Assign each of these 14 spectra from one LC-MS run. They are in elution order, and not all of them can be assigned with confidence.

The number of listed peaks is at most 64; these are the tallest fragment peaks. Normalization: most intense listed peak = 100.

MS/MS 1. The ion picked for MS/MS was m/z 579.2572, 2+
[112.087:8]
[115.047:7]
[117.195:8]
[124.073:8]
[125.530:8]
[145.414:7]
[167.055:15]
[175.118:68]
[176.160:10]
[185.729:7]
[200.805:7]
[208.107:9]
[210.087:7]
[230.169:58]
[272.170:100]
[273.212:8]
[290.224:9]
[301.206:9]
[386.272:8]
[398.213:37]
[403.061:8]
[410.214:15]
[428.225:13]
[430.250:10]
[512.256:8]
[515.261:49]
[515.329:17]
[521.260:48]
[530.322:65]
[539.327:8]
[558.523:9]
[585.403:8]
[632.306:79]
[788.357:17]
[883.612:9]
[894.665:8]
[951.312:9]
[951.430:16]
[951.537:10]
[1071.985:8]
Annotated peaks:
175.118: y1
272.170: y2
301.206: b1
430.250: b2
632.306: b4
428.225: y4-H3PO4
788.357: b6-H3PO4
273.212: a1
112.087: imm(R-NH3)
230.169: cleaved tag
Best hit: [TMT6plex]-AESDSS[Phospho]PR
Certainty: 95%
Not ruled out: none in contention
Modifications: a TMT 6/10/11-plex tag on the N-terminus and phosphorylation on S6
Monoisotopic mass: 1156.4964 Da
Organism: Chlamydomonas reinhardtii

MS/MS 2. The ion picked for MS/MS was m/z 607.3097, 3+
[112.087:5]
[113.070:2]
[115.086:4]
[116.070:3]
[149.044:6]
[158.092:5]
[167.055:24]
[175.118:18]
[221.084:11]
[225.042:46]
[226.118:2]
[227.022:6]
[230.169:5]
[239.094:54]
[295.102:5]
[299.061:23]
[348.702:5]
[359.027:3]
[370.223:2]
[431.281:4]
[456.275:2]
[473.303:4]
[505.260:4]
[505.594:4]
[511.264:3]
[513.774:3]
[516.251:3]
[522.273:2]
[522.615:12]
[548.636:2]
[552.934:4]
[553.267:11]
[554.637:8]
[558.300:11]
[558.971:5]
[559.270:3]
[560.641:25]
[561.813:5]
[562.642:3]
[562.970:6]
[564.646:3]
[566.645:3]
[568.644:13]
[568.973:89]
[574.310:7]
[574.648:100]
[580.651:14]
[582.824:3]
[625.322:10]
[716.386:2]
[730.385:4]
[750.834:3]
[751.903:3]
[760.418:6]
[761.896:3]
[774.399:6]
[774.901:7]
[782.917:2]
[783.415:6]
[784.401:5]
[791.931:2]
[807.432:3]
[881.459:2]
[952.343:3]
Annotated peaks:
175.118: y1
558.300: y5
513.774: y10++
473.303: b2
158.092: y1-NH3
783.415: y7-H2O
784.401: y7-NH3
881.459: y8-NH3
505.260: y10-NH3++
625.322: y13-H3PO4++
456.275: b2-NH3
348.702: b5-H3PO4++
582.824: b10-H3PO4++
574.648: parent-H3PO4+++
226.118: int AGP
112.087: imm(R-NH3)
230.169: cleaved tag
Best hit: [TMT6plex]-SRPGS[Phospho]AGPSRPQSAR
Certainty: 90%
Not ruled out: none in contention
Modifications: a TMT 6/10/11-plex tag on the N-terminus and phosphorylation on S5
Monoisotopic mass: 1818.9053 Da
Organism: Chlamydomonas reinhardtii

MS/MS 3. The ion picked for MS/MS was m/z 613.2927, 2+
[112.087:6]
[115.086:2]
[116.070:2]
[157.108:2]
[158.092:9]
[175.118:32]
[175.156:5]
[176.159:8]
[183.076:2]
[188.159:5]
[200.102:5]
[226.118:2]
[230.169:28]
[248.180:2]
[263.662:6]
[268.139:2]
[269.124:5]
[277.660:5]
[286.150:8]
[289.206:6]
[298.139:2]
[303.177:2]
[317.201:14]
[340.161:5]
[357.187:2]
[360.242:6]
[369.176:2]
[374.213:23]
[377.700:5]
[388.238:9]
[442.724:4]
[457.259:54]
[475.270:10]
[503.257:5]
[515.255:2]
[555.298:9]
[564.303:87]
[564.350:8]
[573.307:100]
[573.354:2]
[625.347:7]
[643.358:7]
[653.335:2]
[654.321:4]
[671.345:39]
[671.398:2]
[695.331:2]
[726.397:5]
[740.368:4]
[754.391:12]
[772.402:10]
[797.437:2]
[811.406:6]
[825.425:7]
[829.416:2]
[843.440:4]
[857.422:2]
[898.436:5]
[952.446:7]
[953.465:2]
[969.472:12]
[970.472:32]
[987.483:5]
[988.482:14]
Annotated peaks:
175.118: y1
303.177: y2
374.213: y3
503.257: y4
671.345: y6
317.201: b1
388.238: b2
157.108: y1-H2O
158.092: y1-NH3
286.150: y2-NH3
357.187: y3-NH3
653.335: y6-H2O
654.321: y6-NH3
740.368: y7-H3PO4
811.406: y8-H3PO4
457.259: b3-H3PO4
625.347: b5-H3PO4
754.391: b6-H3PO4
825.425: b7-H3PO4
289.206: a1
360.242: a2
564.303: parent-H3PO4++
200.102: int AQ
298.139: int PAE
369.176: int PAEA
112.087: imm(R-NH3)
230.169: cleaved tag
Best hit: [TMT6plex]-SAS[Phospho]PAEAQR
Certainty: 99%
Not ruled out: none in contention
Modifications: a TMT 6/10/11-plex tag on the N-terminus and phosphorylation on S3
Monoisotopic mass: 1224.5703 Da
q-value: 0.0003
Organism: Chlamydomonas reinhardtii

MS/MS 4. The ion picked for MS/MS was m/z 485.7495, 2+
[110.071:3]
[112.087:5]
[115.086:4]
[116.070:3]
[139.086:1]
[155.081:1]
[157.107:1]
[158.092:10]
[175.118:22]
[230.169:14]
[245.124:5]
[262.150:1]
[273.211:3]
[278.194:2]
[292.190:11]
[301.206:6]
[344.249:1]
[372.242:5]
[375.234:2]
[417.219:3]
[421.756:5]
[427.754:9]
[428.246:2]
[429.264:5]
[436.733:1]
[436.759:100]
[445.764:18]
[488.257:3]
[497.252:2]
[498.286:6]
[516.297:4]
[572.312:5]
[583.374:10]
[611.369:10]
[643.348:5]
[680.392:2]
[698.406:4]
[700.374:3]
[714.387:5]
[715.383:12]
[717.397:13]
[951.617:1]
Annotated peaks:
175.118: y1
262.150: y2
375.234: y3
301.206: b1
372.242: b2
429.264: b3
157.107: y1-H2O
158.092: y1-NH3
245.124: y2-NH3
572.312: y6-H3PO4
498.286: b4-H3PO4
611.369: b5-H3PO4
698.406: b6-H3PO4
273.211: a1
344.249: a2
436.759: parent-H3PO4++
112.087: imm(R-NH3)
230.169: cleaved tag
Best hit: [TMT6plex]-AAGS[Phospho]LSR
Certainty: 99%
Not ruled out: none in contention
Modifications: a TMT 6/10/11-plex tag on the N-terminus and phosphorylation on S4
Monoisotopic mass: 969.4848 Da

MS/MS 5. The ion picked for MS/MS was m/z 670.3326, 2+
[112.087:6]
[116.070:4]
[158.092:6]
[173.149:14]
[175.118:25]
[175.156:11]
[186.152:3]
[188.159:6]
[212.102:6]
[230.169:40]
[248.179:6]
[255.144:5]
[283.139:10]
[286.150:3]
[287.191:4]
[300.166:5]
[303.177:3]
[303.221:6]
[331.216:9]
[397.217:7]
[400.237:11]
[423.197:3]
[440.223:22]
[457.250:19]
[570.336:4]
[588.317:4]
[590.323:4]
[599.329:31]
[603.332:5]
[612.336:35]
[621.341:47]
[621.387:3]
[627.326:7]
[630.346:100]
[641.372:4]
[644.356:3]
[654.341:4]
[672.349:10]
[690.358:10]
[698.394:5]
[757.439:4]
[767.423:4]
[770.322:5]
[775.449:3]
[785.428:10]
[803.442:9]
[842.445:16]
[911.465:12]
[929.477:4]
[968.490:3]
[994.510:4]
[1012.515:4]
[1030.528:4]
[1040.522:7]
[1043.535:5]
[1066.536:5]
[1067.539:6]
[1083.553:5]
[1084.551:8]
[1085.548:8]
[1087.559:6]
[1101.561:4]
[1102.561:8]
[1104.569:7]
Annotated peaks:
175.118: y1
303.177: y3
457.250: y5
570.336: y6
641.372: y7
698.394: y8
785.428: y9
842.445: y10
331.216: b1
770.322: b6
158.092: y1-NH3
286.150: y3-NH3
440.223: y5-NH3
911.465: y11-H3PO4
400.237: b2-H3PO4
672.349: b6-H3PO4
303.221: a1
621.341: parent-H3PO4++
212.102: int PGG
283.139: int PGGA
112.087: imm(R-NH3)
230.169: cleaved tag
Best hit: [TMT6plex]-TS[Phospho]GSGALPGGAR
Certainty: 90%
Not ruled out: none in contention
Modifications: a TMT 6/10/11-plex tag on the N-terminus and phosphorylation on S2
Monoisotopic mass: 1338.6496 Da
Organism: Chlamydomonas reinhardtii

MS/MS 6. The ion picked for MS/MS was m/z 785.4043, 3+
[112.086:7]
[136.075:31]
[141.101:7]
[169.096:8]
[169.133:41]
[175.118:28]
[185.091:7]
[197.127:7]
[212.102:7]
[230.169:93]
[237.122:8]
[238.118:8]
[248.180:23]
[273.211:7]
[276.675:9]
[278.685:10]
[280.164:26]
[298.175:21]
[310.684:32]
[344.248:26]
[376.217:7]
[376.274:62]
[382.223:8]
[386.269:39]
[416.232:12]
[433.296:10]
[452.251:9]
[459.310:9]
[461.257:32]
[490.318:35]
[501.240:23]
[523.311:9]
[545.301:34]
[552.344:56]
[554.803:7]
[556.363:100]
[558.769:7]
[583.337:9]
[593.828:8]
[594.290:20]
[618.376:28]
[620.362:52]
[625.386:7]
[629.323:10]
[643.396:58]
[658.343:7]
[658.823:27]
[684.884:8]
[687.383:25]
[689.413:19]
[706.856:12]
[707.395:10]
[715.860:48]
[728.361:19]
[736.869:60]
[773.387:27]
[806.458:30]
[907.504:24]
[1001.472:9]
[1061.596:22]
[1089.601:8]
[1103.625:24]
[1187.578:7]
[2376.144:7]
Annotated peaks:
376.274: y1
523.311: y2
620.362: y3
310.684: y3++
707.395: y4
386.269: b1
558.769: b8++
1187.578: b9
594.290: b9++
459.310: y2-CH4SO
556.363: y3-CH4SO
278.685: y3-CH4SO++
643.396: y4-CH4SO
806.458: y5-CH4SO
907.504: y6-CH4SO
1103.625: y8-CH4SO
552.344: b3-H3PO4
276.675: b3-H3PO4++
382.223: b5-H3PO4++
1001.472: b7-H2O
461.257: b7-H3PO4++
501.240: b7-H2O++
1089.601: b9-H3PO4
545.301: b9-H3PO4++
593.828: b10-H3PO4++
280.164: int PVT-H2O
298.175: int PVT
629.323: int PAPVTY
112.086: imm(R-NH3)
136.075: imm(Y)
230.169: cleaved tag
Best hit: [TMT6plex]-RPS[Phospho]PNASPAPVTYSPM[Oxidation]K[TMT6plex]
Certainty: 98%
Not ruled out: none in contention
Modifications: a TMT 6/10/11-plex tag on the N-terminus, phosphorylation on S3, oxidation on M16 and a TMT 6/10/11-plex tag on K17
Monoisotopic mass: 2353.1907 Da
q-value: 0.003
Organism: Chlamydomonas reinhardtii

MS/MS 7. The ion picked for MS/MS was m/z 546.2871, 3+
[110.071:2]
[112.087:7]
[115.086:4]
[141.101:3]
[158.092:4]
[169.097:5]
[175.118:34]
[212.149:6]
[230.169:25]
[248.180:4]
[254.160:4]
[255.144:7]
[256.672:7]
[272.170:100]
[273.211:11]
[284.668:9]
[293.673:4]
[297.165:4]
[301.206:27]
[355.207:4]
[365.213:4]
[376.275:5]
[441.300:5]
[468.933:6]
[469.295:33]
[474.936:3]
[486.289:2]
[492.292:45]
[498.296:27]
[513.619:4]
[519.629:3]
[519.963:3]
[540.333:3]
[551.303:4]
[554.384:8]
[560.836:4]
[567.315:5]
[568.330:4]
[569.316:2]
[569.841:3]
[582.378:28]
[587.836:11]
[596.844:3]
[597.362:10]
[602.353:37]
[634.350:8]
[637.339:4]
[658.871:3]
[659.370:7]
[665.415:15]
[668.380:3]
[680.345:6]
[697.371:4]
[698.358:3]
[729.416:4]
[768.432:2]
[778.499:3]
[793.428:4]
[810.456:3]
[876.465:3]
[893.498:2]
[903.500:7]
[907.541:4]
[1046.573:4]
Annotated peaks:
175.118: y1
272.170: y2
301.206: b1
469.295: b3
582.378: b4
729.416: b5
158.092: y1-NH3
254.160: y2-H2O
255.144: y2-NH3
355.207: y3-H3PO4
568.330: y5-H3PO4
284.668: y5-H3PO4++
697.371: y6-H3PO4
810.456: y7-H3PO4
665.415: b5-CH4SO
778.499: b6-CH4SO
907.541: b7-CH4SO
634.350: b10-H3PO4++
273.211: a1
441.300: a3
554.384: a4
141.101: int PA-CO
169.097: int PA
112.087: imm(R-NH3)
230.169: cleaved tag
Best hit: [TMT6plex]-APALM[Oxidation]LEGRT[Phospho]PR
Certainty: 99%
Not ruled out: none in contention
Modifications: a TMT 6/10/11-plex tag on the N-terminus, oxidation on M5 and phosphorylation on T10
Monoisotopic mass: 1635.8371 Da
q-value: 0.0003

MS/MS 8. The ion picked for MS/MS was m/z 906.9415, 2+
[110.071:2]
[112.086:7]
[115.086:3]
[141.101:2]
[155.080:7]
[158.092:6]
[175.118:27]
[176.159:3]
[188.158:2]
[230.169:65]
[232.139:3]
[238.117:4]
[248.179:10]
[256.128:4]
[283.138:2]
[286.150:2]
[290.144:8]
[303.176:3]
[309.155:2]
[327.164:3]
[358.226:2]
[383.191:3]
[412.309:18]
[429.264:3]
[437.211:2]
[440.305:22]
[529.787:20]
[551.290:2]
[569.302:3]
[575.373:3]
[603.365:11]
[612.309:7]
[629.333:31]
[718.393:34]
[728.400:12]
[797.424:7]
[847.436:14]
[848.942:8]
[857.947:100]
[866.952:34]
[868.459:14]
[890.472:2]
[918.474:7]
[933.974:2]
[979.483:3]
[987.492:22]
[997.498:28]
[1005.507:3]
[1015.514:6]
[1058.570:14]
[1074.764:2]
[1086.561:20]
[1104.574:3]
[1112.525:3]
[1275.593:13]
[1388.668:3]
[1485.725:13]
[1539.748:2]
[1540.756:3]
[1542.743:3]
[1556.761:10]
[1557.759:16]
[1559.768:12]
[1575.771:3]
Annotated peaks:
175.118: y1
232.139: y2
303.176: y3
629.333: y7
728.400: y8
440.305: b2
603.365: b3
718.393: b4
847.436: b5
918.474: b6
158.092: y1-NH3
286.150: y3-NH3
612.309: y7-NH3
797.424: y9-H3PO4
868.459: y10-H3PO4
997.498: y11-H3PO4
1112.525: y12-H3PO4
1275.593: y13-H3PO4
1388.668: y14-H3PO4
987.492: b7-H3PO4
1086.561: b8-H3PO4
412.309: a2
575.373: a3
890.472: a6
857.947: parent-H3PO4++
155.080: int PG
238.117: int PGT-H2O
256.128: int PGT
327.164: int PGTA
112.086: imm(R-NH3)
230.169: cleaved tag
Best hit: [TMT6plex]-PIYDEAS[Phospho]VPGTAAGR
Certainty: 99%
Not ruled out: none in contention
Modifications: a TMT 6/10/11-plex tag on the N-terminus and phosphorylation on S7
Monoisotopic mass: 1811.8658 Da
Organism: Chlamydomonas reinhardtii

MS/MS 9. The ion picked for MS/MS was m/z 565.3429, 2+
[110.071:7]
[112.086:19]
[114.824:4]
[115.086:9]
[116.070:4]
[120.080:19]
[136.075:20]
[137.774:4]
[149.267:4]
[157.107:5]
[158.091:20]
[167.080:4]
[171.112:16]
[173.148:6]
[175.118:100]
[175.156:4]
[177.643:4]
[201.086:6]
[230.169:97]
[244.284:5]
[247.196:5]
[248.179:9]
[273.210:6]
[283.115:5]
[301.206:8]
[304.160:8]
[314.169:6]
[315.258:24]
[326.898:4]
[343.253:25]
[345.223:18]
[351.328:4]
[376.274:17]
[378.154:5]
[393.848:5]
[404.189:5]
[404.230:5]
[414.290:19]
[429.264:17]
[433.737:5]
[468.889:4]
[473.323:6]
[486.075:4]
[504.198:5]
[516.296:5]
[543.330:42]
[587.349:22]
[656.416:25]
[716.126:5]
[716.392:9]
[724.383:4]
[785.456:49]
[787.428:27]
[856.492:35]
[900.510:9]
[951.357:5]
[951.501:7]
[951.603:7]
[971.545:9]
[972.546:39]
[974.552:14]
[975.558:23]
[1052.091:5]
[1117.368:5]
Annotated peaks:
175.118: y1
345.223: y3
587.349: y5
716.392: y6
787.428: y7
343.253: b1
414.290: b2
543.330: b3
656.416: b4
785.456: b5
856.492: b6
157.107: y1-H2O
158.091: y1-NH3
315.258: a1
171.112: int AV
201.086: int AE
314.169: int AEL
112.086: imm(R-NH3)
230.169: cleaved tag
Best hit: [TMT6plex]-LAELEAVR
Certainty: 99%
Not ruled out: none in contention
Modifications: a TMT 6/10/11-plex tag on the N-terminus
Monoisotopic mass: 1128.6706 Da
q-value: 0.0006
Organism: Chlamydomonas reinhardtii

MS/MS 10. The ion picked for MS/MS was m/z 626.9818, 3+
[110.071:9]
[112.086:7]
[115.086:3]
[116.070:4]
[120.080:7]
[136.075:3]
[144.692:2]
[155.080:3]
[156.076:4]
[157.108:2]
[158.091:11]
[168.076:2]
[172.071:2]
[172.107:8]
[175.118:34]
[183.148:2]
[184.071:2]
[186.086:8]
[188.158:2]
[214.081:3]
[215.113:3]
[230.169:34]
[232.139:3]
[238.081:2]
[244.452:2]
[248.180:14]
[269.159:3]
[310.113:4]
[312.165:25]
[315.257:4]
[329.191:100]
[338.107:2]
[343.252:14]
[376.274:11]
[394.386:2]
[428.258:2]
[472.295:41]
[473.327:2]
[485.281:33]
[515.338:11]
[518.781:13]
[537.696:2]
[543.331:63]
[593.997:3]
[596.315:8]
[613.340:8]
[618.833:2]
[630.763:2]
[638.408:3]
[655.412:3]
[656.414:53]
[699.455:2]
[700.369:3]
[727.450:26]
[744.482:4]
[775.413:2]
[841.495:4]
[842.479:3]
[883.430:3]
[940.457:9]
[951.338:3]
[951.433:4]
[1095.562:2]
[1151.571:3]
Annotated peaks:
175.118: y1
232.139: y2
329.191: y3
428.258: y4
485.281: y5
613.340: y6
700.369: y7
343.252: b1
472.295: b2
543.331: b3
656.414: b4
727.450: b5
841.495: b6
157.108: y1-H2O
158.091: y1-NH3
215.113: y2-NH3
312.165: y3-NH3
596.315: y6-NH3
883.430: y10-H3PO4
940.457: y11-H3PO4
638.408: b4-H2O
315.257: a1
515.338: a3
699.455: a5
155.080: int PG
172.071: int NG
186.086: int AN
112.086: imm(R-NH3)
230.169: cleaved tag
Best hit: [TMT6plex]-LEALANGGS[Phospho]GSQGVPGR
Certainty: 95%
Not ruled out: [TMT6plex]-LEALANGGSGS[Phospho]QGVPGR (5%)
Modifications: a TMT 6/10/11-plex tag on the N-terminus and phosphorylation on S9
Monoisotopic mass: 1877.9199 Da
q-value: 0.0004
Organism: Chlamydomonas reinhardtii

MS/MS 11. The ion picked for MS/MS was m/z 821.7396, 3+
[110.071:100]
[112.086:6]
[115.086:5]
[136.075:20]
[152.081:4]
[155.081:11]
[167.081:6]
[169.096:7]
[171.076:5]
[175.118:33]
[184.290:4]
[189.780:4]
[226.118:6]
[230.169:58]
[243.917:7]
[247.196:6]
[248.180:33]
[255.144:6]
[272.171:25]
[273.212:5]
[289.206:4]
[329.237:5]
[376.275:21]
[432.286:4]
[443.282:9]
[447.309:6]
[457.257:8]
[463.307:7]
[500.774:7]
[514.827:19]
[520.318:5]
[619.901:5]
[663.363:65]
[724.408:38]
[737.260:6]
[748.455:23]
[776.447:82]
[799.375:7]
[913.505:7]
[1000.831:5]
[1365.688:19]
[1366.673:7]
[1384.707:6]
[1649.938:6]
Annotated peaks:
175.118: y1
272.171: y2
724.408: y6
329.237: b1
443.282: b2
663.363: b4
776.447: b5
913.505: b6
457.257: b6++
500.774: b7++
255.144: y2-NH3
1365.688: y13-H3PO4
748.455: a5
155.081: int PG
226.118: int PQ
110.071: imm(H)
112.086: imm(R-NH3)
136.075: imm(Y)
230.169: cleaved tag
Best hit: [TMT6plex]-VNYGIHSPGPGTYS[Phospho]PQLNPR
Certainty: 80%
Not ruled out: [TMT6plex]-VNYGIHSPGPGT[Phospho]YSPQLNPR (5%)
Organism: Chlamydomonas reinhardtii

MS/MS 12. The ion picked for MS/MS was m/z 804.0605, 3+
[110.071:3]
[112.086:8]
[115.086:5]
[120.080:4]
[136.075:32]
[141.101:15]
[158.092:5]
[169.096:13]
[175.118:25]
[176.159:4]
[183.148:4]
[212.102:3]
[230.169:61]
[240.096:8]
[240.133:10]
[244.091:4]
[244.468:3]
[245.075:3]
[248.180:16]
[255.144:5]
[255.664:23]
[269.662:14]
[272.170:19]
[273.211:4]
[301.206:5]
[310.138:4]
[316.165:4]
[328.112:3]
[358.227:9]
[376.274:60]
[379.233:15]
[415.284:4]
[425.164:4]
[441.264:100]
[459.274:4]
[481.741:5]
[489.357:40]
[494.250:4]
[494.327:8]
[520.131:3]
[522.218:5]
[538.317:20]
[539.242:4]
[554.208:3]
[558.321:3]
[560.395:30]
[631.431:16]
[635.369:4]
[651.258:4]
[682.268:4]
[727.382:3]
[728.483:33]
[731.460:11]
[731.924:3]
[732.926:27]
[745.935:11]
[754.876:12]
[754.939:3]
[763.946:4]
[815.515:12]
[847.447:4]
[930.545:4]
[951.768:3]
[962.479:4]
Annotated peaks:
376.274: y1
489.357: y2
560.395: y3
631.431: y4
728.483: y5
815.515: y6
930.545: y7
301.206: b1
358.227: b2
539.242: b3
441.264: b3-H3PO4
538.317: b4-H3PO4
635.369: b5-H3PO4
847.447: b7-H3PO4
962.479: b8-H3PO4
273.211: a1
141.101: int PA-CO
169.096: int PA
240.133: int PAA
245.075: int DE
310.138: int PPD
328.112: int PDD
425.164: int PPDD
522.218: int PPPDD
554.208: int PPDDE
651.258: int PPPDDE
682.268: int PPDDEQ
136.075: imm(Y)
230.169: cleaved tag
Best hit: [TMT6plex]-AGT[Phospho]PPPDDEQYDSPAALK[TMT6plex]
Certainty: 99%
Not ruled out: none in contention
Modifications: a TMT 6/10/11-plex tag on the N-terminus, phosphorylation on T3 and a TMT 6/10/11-plex tag on K18
Monoisotopic mass: 2409.1507 Da
Organism: Chlamydomonas reinhardtii

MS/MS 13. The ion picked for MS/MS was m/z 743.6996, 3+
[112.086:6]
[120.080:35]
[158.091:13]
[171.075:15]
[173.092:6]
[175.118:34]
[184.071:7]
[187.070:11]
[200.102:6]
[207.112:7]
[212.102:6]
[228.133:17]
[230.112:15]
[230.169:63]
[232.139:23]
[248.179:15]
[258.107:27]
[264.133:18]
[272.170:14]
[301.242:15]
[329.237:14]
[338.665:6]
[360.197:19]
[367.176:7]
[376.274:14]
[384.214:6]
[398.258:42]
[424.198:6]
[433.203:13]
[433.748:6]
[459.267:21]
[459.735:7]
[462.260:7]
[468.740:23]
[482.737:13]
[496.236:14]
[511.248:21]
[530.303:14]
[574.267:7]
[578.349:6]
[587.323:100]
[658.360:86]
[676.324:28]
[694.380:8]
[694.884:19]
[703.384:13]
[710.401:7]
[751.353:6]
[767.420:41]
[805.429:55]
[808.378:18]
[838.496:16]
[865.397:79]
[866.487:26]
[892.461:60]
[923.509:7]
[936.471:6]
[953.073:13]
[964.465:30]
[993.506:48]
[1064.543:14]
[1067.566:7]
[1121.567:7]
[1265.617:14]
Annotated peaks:
175.118: y1
232.139: y2
360.197: y3
459.267: y4
530.303: y5
587.323: y6
658.360: y7
805.429: y8
892.461: y9
993.506: y10
1064.543: y11
1121.567: y12
1265.617: y14
329.237: b1
496.236: b2
751.353: b5
808.378: b6
865.397: b7
964.465: b8
158.091: y1-NH3
398.258: b2-H3PO4
676.324: b4-H2O
710.401: b6-H3PO4
767.420: b7-H3PO4
866.487: b8-H3PO4
923.509: b9-H3PO4
1067.566: b11-H3PO4
301.242: a1
936.471: a8
173.092: int AT
200.102: int AGA
212.102: int GAT-H2O
228.133: int VQ
230.112: int GAT
112.086: imm(R-NH3)
120.080: imm(F)
230.169: cleaved tag
Best hit: [TMT6plex]-VS[Phospho]PTGGGVGSGATSFAGAVQGR
Certainty: 99%
Not ruled out: none in contention
Modifications: a TMT 6/10/11-plex tag on the N-terminus and phosphorylation on S2
Monoisotopic mass: 2228.0790 Da
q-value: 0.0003
Organism: Chlamydomonas reinhardtii

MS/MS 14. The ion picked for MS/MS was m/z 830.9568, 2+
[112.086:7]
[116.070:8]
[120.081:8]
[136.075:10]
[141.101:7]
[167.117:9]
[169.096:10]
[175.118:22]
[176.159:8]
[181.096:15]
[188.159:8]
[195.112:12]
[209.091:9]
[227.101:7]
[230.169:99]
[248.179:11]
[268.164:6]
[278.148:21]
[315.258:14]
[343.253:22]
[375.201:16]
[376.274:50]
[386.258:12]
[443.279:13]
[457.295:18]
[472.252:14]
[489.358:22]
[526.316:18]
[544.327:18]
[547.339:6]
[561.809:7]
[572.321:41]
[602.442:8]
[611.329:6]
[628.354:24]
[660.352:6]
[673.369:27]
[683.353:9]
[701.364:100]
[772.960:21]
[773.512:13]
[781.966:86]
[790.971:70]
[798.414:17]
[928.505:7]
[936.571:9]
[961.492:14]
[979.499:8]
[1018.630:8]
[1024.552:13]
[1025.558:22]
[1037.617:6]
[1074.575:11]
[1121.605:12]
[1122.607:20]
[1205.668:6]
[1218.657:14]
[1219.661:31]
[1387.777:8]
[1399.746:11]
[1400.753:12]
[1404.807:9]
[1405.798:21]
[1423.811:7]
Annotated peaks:
376.274: y1
489.358: y2
602.442: y3
773.512: y5
936.571: y6
1037.617: y7
343.253: b1
457.295: b2
526.316: b3-H3PO4
961.492: b7-H3PO4
1074.575: b8-H3PO4
315.258: a1
781.966: parent-H3PO4++
136.075: imm(Y)
230.169: cleaved tag
Best hit: [TMT6plex]-LNS[Phospho]TYGNILK[TMT6plex]
Certainty: 85%
Not ruled out: [TMT6plex]-LNST[Phospho]YGNILK[TMT6plex] (15%)
Modifications: a TMT 6/10/11-plex tag on the N-terminus, phosphorylation on S3 and a TMT 6/10/11-plex tag on K10
Monoisotopic mass: 1659.9003 Da
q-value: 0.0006
Organism: Chlamydomonas reinhardtii

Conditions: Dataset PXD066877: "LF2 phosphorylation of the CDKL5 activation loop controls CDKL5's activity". Sample source (organism): Chlamydomonas reinhardtii. Recorded for this sample: method: TMT 6-plex, Q Exactive Plus. For digestion, trypsin was used. Spectra were acquired by HCD fragmentation.